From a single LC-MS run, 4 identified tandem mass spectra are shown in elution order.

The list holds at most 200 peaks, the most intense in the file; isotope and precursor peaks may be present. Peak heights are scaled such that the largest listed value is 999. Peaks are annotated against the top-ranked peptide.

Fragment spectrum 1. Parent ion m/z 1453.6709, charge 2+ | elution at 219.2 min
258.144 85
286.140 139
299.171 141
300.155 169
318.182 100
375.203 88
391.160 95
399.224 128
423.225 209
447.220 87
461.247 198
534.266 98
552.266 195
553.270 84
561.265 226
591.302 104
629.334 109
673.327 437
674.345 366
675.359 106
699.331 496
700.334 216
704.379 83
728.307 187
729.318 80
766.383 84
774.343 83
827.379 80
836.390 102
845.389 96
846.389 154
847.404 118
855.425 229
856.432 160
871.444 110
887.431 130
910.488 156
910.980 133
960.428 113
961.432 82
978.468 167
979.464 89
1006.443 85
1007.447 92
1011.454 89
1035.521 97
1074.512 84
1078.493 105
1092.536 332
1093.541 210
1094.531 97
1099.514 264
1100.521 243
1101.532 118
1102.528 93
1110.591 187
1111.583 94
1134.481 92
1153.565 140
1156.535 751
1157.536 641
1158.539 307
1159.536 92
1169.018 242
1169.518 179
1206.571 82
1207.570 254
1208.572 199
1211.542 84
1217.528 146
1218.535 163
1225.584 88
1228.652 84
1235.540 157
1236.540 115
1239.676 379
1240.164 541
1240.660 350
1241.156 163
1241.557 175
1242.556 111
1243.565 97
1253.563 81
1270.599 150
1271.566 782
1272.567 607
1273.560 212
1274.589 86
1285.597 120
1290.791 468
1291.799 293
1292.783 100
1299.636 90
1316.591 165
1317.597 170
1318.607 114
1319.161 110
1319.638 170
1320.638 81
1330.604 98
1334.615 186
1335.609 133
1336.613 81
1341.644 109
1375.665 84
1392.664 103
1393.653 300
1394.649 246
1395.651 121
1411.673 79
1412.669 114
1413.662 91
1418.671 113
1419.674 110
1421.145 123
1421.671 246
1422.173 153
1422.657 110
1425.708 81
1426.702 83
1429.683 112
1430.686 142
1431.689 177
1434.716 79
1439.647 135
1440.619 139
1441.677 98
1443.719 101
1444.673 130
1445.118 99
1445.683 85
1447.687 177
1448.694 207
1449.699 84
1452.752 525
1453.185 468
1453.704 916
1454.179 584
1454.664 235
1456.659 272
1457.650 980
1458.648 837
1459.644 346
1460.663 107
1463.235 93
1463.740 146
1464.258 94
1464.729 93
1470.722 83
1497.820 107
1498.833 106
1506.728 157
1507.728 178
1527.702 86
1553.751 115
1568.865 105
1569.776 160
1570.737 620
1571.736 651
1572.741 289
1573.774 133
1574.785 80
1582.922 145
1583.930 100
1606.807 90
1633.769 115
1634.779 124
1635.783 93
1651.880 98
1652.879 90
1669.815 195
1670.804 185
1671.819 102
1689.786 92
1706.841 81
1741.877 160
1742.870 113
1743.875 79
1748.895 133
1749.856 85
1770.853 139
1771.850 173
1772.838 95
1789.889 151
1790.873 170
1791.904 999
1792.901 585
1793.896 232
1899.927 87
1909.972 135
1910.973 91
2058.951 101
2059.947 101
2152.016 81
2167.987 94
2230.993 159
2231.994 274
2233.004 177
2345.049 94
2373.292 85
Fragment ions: 1457.65 = y12; 1458.65 = y12 iso1; 1271.57 = y11; 1156.54 = y10; 1571.74 = y13 iso1; 1157.54 = y10 iso1; 1570.74 = y13; 1272.57 = y11 iso1; 699.33 = y5; 674.35 = b6; 1459.64 = y12 iso2; 1092.54 = y10-CH4SO; 1158.54 = y10 iso2; 1393.65 = y12-CH4SO; 1572.74 = y13 iso2; 2231.99 = y19 iso1; 1099.51 = y9; 1207.57 = y11-CH4SO; 1394.65 = y12-CH4SO iso1; 1100.52 = y9 iso1; 855.43 = y7; 561.27 = b5; 700.33 = y5 iso1; 1273.56 = y11 iso2; 1093.54 = y10-CH4SO iso1; 423.23 = y3; 1448.69 = b13 iso1; 1208.57 = y11-CH4SO iso1; 552.27 = y4; 1669.82 = y14; 1334.62 = b12; 1507.73 = y13-CH4SO iso1; 1447.69 = b13; 2233.00 = y19 iso2; 1431.69 = b13-NH3 iso1; 1771.85 = y15 iso1; 1317.60 = b12-NH3; 300.16 = int(DAL); 1316.59 = b12-H2O; 1218.54 = b11-NH3; 856.43 = y7 iso1; 2230.99 = y19; 1235.54 = b11; 1506.73 = y13-CH4SO; 846.39 = b8; 1217.53 = b11-H2O; 1430.69 = b13-NH3; 286.14 = int(LGD); 1440.62 = y12-NH3; 1770.85 = y15; 1439.65 = y12-H2O; 1335.61 = b12 iso1; 1634.78 = b14 iso1; 1395.65 = y12-CH4SO iso2; 1101.53 = y9 iso2; 1633.77 = b14; 1236.54 = b11 iso1; 1318.61 = b12-NH3 iso1; 1429.68 = b13-H2O; 1078.49 = y18-H2O^2; 2058.95 = y17; 2059.95 = y17 iso1; 534.27 = y4-H2O; 1035.52 = y9-CH4SO; 391.16 = int(FQD); 1102.53 = y9 iso3; 1635.78 = b14 iso2; 1159.54 = y10 iso3; 1134.48 = b10; 1007.45 = b9 iso1; 375.20 = b3; 1006.44 = b9; 258.14 = y2-H2O; 1449.70 = b13 iso2; 553.27 = y4 iso1; 1336.61 = b12 iso2; 1706.84 = y15-CH4SO; 1253.56 = y11-H2O
Proposed sequence: VFQDALGDC[Carbamidomethyl]QTVIWN[Deamidated]GPM[Oxidation]GVFEFEK at M+2 90%
Bond coverage: 16 of 24

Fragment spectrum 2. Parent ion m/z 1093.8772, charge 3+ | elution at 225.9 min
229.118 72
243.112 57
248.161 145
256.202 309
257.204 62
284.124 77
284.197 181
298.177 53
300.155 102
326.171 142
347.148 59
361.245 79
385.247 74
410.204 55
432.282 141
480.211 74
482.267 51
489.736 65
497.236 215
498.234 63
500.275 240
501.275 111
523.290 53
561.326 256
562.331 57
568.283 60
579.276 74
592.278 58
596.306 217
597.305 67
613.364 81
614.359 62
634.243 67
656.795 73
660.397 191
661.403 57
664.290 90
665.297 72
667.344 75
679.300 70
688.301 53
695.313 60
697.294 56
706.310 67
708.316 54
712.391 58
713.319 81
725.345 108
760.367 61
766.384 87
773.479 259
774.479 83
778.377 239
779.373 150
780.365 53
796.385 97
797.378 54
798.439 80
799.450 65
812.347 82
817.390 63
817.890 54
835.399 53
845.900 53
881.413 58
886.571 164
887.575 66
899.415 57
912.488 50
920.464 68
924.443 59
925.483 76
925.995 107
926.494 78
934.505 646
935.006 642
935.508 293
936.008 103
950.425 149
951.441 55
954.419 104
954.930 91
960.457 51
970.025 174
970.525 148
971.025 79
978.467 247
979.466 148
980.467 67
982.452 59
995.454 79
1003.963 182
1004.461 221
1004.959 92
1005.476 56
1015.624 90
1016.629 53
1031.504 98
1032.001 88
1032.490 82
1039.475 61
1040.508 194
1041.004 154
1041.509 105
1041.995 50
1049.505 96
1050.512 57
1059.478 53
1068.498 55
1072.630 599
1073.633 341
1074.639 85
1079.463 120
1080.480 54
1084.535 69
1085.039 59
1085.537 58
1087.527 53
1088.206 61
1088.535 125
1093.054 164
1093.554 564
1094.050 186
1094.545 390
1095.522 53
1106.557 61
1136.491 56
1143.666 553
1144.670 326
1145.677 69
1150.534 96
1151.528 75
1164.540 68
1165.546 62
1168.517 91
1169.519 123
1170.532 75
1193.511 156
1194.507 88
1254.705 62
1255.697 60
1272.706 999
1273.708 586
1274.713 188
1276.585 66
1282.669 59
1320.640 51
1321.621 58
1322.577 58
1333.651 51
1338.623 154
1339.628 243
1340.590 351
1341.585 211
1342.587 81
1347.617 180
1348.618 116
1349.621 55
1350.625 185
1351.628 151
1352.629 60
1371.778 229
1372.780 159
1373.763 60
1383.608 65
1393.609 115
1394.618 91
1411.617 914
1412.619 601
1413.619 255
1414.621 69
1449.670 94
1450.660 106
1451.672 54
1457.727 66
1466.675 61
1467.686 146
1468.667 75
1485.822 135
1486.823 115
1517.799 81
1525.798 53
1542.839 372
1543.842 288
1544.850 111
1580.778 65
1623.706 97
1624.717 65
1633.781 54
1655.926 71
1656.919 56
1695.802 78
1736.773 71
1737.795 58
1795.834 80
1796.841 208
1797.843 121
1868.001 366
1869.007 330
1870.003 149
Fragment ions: 1272.71 = y12; 1411.62 = b15; 934.51 = y18^2; 935.01 = y18^2 iso1; 1412.62 = b15 iso1; 1072.63 = y10; 1273.71 = y12 iso1; 1143.67 = y11; 1542.84 = y15; 1868.00 = y18; 1340.59 = b14; 1073.63 = y10 iso1; 1869.01 = y18 iso1; 1144.67 = y11 iso1; 935.51 = y18^2 iso2; 1543.84 = y15 iso1; 773.48 = y7; 561.33 = y5; 1413.62 = b15 iso2; 778.38 = b8; 1371.78 = y13; 1004.46 = b21^2 iso1; 596.31 = int(PDLGNV); 497.24 = int(PDLGN); 1341.59 = b14 iso1; 660.40 = y6; 1274.71 = y12 iso2; 1003.96 = b21^2; 1347.62 = b15-CH4SO; 970.03 = y19^2; 886.57 = y8; 1372.78 = y13 iso1; 1193.51 = b13; 779.37 = b8 iso1; 950.43 = b10; 1870.00 = y18 iso2; 970.53 = y19^2 iso1; 248.16 = y2; 326.17 = int(PDL); 432.28 = y4; 1485.82 = y14; 1079.46 = b11; 1348.62 = b15-CH4SO iso1; 1393.61 = b15-H2O; 1486.82 = y14 iso1; 1544.85 = y15 iso2; 926.00 = y18-NH3^2; 954.42 = b20^2; 936.01 = y18^2 iso3; 300.16 = int(VEA); 1623.71 = b17; 1004.96 = b21^2 iso2; 1394.62 = b15-H2O iso1; 1194.51 = b13 iso1; 1074.64 = y10 iso2; 774.48 = y7 iso1; 812.35 = b17^2; 1342.59 = b14 iso2; 971.03 = y19^2 iso2; 361.25 = y3; 995.45 = b21-NH3^2; 926.49 = y18-NH3^2 iso1; 284.12 = int(APD); 229.12 = int(DL); 1736.77 = b18; 1655.93 = y16; 679.30 = b7; 1414.62 = b15 iso3; 1145.68 = y11 iso2; 706.31 = b15^2; 597.31 = int(PDLGNV) iso1; 887.58 = y8 iso1; 1276.59 = b14-CH4SO; 1624.72 = b17 iso1; 817.39 = b9-H2O; 1254.71 = y12-H2O; 760.37 = b8-H2O; 1322.58 = b14-H2O; 592.28 = b6; 562.33 = y5 iso1; 661.40 = y6 iso1; 1656.92 = y16 iso1; 1136.49 = b12; 1349.62 = b15-CH4SO iso2; 1525.80 = y15-NH3; 835.40 = b9; 1059.48 = b22-H2O^2; 1087.53 = precursor-H2O^3
Proposed sequence: AKGM[Oxidation]STSVGDEGGFAPDLGNVEAGEILVEAITK at M+1 99%
Bond coverage: 24 of 32

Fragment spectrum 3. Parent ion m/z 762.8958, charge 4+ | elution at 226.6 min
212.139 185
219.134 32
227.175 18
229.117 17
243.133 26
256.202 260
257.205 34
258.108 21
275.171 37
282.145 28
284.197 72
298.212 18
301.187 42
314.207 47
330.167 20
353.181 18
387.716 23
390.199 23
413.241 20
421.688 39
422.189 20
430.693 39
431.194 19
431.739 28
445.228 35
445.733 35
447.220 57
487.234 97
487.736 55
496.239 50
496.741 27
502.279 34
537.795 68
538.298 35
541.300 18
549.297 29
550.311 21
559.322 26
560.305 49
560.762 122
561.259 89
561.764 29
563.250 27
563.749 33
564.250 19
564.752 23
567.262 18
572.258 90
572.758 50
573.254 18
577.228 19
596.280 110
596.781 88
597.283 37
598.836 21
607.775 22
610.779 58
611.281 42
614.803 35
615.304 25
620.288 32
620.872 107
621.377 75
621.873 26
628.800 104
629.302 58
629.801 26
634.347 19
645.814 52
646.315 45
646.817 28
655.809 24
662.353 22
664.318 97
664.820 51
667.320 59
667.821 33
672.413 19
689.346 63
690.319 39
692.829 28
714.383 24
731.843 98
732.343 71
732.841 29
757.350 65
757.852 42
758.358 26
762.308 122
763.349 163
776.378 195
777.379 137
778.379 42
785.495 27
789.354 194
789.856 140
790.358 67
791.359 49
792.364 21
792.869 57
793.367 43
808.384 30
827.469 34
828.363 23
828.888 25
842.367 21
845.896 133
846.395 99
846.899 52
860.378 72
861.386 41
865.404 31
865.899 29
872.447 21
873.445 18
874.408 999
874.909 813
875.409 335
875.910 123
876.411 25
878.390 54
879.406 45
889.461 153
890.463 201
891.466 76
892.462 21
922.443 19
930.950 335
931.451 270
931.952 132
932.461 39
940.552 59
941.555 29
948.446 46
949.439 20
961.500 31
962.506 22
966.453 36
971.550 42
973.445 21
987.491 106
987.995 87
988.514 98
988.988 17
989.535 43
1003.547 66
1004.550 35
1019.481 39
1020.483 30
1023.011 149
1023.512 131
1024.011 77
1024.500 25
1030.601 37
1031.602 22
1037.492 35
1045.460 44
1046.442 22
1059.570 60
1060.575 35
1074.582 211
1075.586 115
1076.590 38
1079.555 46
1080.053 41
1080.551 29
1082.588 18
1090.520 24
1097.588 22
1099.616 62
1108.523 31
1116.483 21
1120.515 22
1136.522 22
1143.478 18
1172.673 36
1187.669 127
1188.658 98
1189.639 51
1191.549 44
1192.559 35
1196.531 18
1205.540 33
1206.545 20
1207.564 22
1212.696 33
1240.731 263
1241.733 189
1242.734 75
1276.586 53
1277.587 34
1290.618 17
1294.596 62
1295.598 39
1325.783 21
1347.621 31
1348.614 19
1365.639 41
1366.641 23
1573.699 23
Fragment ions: 874.41 = y15^2; 874.91 = y15^2 iso1; 875.41 = y15^2 iso2; 930.95 = y16^2; 931.45 = y16^2 iso1; 1074.58 = b9; 890.46 = b7; 789.35 = y13^2; 1023.01 = y18^2; 789.86 = y13^2 iso1; 845.90 = y14^2; 931.95 = y16^2 iso2; 1023.51 = y18^2 iso1; 1187.67 = b10; 875.91 = y15^2 iso3; 1075.59 = b9 iso1; 987.49 = y17^2; 846.40 = y14^2 iso1; 731.84 = y12^2; 988.00 = y17^2 iso1; 1024.01 = y18^2 iso2; 891.47 = b7 iso1; 284.20 = int(ILG); 732.34 = y12^2 iso1; 537.80 = b9^2; 790.36 = y13^2 iso2; 1003.55 = b8; 667.32 = y11^2; 610.78 = y10^2; 846.90 = y14^2 iso2; 1079.56 = y19^2; 611.28 = y10^2 iso1; 1080.05 = y19^2 iso1; 932.46 = y16^2 iso3; 1076.59 = b9 iso2; 445.73 = b7^2; 1004.55 = b8 iso1; 445.23 = y7^2; 538.30 = b9^2 iso1; 502.28 = b8^2; 667.82 = y11^2 iso1; 865.40 = y15-H2O^2; 1080.55 = y19^2 iso2; 732.84 = y12^2 iso2; 865.90 = y15-H2O^2 iso1; 243.13 = int(EL); 387.72 = y6^2; 662.35 = b5; 872.45 = b7-H2O; 892.46 = b7 iso2; 1116.48 = y9-NH3; 330.17 = int(ELS); 413.24 = int(DIIA); 922.44 = y16-NH3^2; 567.26 = y9^2; 298.21 = int(IIA); 227.18 = int(II); 873.45 = b7-H2O iso1; 229.12 = int(DI)
Proposed sequence: YKELQDIIAILGLDELSEDDRQTVDR at M+1 99%
Bond coverage: 14 of 25

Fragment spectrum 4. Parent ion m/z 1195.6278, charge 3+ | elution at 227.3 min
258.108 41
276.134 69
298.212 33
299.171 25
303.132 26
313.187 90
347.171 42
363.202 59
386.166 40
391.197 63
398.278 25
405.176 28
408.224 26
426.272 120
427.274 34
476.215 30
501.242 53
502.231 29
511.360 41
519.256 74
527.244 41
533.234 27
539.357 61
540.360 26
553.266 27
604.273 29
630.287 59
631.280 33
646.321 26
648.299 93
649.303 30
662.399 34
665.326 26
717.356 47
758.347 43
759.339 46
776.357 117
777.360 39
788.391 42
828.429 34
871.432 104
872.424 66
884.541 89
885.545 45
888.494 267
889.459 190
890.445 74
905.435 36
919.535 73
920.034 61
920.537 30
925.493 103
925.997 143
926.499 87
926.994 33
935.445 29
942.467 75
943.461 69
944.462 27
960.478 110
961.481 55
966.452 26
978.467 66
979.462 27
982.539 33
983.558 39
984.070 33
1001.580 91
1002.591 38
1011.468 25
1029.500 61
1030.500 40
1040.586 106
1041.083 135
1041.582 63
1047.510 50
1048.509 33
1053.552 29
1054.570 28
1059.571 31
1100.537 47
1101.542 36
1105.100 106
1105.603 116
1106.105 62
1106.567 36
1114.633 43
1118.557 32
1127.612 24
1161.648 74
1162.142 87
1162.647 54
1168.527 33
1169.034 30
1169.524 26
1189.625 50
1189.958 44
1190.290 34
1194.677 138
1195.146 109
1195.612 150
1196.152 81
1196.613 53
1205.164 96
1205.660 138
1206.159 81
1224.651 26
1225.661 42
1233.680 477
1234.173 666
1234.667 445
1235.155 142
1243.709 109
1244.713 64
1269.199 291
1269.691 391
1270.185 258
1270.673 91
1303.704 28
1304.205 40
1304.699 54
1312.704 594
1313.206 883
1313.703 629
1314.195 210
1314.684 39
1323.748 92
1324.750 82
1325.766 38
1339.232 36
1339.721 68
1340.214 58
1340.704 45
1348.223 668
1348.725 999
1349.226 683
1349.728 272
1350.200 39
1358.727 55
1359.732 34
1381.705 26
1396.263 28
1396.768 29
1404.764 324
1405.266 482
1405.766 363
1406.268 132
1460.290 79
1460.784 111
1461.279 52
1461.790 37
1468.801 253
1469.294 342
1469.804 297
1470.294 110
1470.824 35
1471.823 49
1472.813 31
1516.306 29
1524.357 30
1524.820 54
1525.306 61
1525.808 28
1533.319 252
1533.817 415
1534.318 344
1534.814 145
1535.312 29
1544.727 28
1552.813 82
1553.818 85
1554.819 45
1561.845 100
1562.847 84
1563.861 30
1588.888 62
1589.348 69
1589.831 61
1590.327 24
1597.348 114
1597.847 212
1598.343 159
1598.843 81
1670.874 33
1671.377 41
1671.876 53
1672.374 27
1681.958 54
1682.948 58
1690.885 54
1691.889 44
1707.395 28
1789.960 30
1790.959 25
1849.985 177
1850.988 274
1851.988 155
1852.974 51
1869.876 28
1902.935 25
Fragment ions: 1348.73 = y25^2 iso1; 1313.21 = y24^2 iso1; 1349.23 = y25^2 iso2; 1348.22 = y25^2; 1234.17 = y22^2 iso1; 1313.70 = y24^2 iso2; 1312.70 = y24^2; 1405.27 = y26^2 iso1; 1233.68 = y22^2; 1234.67 = y22^2 iso2; 1533.82 = y28^2 iso1; 1269.69 = y23^2 iso1; 1405.77 = y26^2 iso2; 1534.32 = y28^2 iso2; 1469.29 = y27^2 iso1; 1404.76 = y26^2; 1469.80 = y27^2 iso2; 1269.20 = y23^2; 1349.73 = y25^2 iso3; 888.49 = y8; 1270.19 = y23^2 iso2; 1468.80 = y27^2; 1533.32 = y28^2; 1597.85 = y29^2 iso1; 1314.20 = y24^2 iso3; 1598.34 = y29^2 iso2; 1534.81 = y28^2 iso3; 1205.66 = y21^2 iso1; 1041.08 = y18^2 iso1; 1406.27 = y26^2 iso3; 776.36 = b7; 1105.60 = y19^2 iso1; 1597.35 = y29^2; 1460.78 = y27-NH3^2 iso1; 960.48 = b9; 1470.29 = y27^2 iso3; 1243.71 = y11; 1040.59 = y18^2; 1105.10 = y19^2; 871.43 = b8-H2O; 1205.16 = y21^2; 648.30 = b6; 1001.58 = y9; 313.19 = int(QLA); 1162.14 = y20^2 iso1; 1598.84 = y29^2 iso3; 1206.16 = y21^2 iso2; 1460.29 = y27-NH3^2; 942.47 = b9-H2O; 1161.65 = y20^2; 519.26 = b5; 919.54 = y16^2; 276.13 = int(FQ); 1339.72 = y25-NH3^2; 872.42 = b8-NH3; 1244.71 = y11 iso1; 1041.58 = y18^2 iso2; 391.20 = b4; 1106.11 = y19^2 iso2; 1029.50 = b10-H2O; 920.03 = y16^2 iso1; 630.29 = b6-H2O; 363.20 = a4; 1340.21 = y25-NH3^2 iso1; 1682.95 = y15 iso1; 1358.73 = y12; 961.48 = b9 iso1; 1162.65 = y20^2 iso2; 1304.70 = y24-H2O^2 iso2; 1524.82 = y28-NH3^2; 1681.96 = y15; 501.24 = b5-H2O; 1671.88 = y30^2 iso2; 1461.28 = y27-NH3^2 iso2; 1189.63 = precursor-NH3^3; 1047.51 = b10; 1471.82 = y13; 1100.54 = b11-H2O; 759.34 = b7-NH3; 1340.70 = y25-NH3^2 iso2; 1189.96 = precursor-NH3^3 iso1; 758.35 = b7-H2O; 347.17 = int(AFQ); 258.11 = int(QE); 1671.38 = y30^2 iso1; 1304.21 = y24-H2O^2 iso1; 1030.50 = b10-H2O iso1; 386.17 = int(QEQ); 983.56 = y17^2; 777.36 = b7 iso1; 1002.59 = y9 iso1; 1461.79 = y27-NH3^2 iso3; 1101.54 = b11-H2O iso1; 1339.23 = y25-H2O^2; 662.40 = y6; 1190.29 = precursor-NH3^3 iso2; 1359.73 = y12 iso1; 1048.51 = b10 iso1; 631.28 = b6-NH3; 1670.87 = y30^2; 1118.56 = b11; 649.30 = b6 iso1; 476.22 = int(AFQE); 920.54 = y16^2 iso2; 1396.77 = y26-NH3^2 iso1; 502.23 = b5-NH3; 405.18 = int(FQE); 1396.26 = y26-NH3^2; 1303.70 = y24-H2O^2; 533.23 = int(FQEQ); 1672.37 = y30^2 iso3; 303.13 = int(SAGS); 1224.65 = y22-H2O^2; 1902.94 = b18
Proposed sequence: TAAFQEQLASAGSLENQRPILDEILPEAFAVVR at M+1 99%
Bond coverage: 22 of 32

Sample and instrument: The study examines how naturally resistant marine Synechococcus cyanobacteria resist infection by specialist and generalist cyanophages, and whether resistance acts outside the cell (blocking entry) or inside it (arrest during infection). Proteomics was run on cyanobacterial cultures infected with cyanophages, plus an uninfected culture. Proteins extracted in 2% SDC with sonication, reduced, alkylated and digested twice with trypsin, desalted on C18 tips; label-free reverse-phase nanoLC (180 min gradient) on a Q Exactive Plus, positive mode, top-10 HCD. The digest was prepared with trypsin. The technique used to fragment the peptides was HCD.